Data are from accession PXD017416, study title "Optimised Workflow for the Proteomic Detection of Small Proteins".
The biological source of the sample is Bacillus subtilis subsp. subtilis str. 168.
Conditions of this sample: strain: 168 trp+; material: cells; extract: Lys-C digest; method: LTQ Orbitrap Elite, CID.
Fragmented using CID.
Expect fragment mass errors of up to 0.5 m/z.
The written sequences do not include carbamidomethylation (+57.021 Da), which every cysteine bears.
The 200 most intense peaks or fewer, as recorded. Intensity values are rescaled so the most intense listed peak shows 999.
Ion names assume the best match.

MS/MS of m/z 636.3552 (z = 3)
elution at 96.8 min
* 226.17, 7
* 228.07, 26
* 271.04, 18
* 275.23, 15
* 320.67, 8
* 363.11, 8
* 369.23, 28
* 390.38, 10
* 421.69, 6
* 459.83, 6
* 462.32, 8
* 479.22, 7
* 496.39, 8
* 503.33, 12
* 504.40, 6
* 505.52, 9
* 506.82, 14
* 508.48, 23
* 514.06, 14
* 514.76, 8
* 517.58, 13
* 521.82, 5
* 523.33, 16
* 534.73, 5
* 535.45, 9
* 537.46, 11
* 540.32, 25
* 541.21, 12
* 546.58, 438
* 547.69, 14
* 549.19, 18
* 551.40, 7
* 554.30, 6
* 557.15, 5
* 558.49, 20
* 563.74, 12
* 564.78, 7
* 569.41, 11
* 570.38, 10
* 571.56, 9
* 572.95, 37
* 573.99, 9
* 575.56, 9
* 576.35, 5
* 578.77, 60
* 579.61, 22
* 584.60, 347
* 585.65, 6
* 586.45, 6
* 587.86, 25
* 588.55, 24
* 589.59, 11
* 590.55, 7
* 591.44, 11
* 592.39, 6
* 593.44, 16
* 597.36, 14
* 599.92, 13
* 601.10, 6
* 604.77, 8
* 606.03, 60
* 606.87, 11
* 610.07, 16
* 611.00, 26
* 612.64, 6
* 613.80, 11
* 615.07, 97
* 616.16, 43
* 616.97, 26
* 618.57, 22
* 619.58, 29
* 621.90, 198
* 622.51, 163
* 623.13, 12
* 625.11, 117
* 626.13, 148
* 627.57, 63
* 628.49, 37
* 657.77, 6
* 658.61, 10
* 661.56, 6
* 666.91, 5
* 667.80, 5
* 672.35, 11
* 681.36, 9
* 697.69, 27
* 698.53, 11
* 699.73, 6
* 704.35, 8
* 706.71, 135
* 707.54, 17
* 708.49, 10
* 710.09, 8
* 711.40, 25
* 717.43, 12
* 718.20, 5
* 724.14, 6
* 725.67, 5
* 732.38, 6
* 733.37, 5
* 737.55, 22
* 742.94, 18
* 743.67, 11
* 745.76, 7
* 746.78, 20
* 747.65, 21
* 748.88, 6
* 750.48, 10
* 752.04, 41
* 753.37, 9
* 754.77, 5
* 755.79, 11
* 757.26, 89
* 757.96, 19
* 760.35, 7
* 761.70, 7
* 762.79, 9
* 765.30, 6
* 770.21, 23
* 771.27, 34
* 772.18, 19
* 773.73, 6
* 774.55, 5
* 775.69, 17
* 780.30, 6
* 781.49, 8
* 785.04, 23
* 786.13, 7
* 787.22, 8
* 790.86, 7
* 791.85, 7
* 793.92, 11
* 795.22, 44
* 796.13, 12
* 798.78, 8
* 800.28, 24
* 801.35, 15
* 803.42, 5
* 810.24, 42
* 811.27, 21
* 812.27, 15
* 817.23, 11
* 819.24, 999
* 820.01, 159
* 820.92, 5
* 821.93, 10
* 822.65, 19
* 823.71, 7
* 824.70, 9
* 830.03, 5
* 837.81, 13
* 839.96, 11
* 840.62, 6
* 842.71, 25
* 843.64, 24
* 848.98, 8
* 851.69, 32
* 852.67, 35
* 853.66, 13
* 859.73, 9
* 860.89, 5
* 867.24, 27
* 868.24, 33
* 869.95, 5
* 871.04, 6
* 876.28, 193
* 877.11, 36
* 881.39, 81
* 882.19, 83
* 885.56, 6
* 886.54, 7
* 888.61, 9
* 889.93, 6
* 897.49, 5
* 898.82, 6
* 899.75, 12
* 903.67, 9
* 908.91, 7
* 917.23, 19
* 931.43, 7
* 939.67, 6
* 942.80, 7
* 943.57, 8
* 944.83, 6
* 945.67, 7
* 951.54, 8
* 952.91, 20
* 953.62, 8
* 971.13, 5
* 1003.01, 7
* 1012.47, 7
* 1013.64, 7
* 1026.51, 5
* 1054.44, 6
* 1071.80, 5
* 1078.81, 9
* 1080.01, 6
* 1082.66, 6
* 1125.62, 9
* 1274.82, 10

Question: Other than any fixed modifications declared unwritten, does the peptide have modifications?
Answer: Yes. What should be reported: carbamylation on the N-terminus.

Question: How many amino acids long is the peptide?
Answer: 16 residues in total.

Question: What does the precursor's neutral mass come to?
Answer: Mass (neutral) 1906.044 Da, computed as (m/z − 1.00728) × 3.

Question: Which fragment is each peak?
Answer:
| m/z | ion |
|---|---|
| 737.55 | y6 |
| 369.23 | y6++ |
| 706.71 | y12++ |
| 819.24 | y14++ +PQ |
| 546.58 | y14+++ |
| 876.28 | y15++ +N |
| 584.60 | y15+++ |
| 881.39 | b15++ |

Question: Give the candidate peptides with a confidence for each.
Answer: [Carbamyl]-INPQHPVLIDRYLTGK (85%) / something else (15%)

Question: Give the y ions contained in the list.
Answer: y6, y12, y14 and y15.

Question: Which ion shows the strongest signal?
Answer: It is y14++ at m/z 819.24: the last 14 residues (PQHPVLIDRYLTGK), charge 2+.

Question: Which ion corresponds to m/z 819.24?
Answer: Peak m/z 819.24 -> y14++: the last 14 residues (PQHPVLIDRYLTGK), charge 2+.

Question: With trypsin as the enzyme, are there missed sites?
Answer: n = 1; after R11.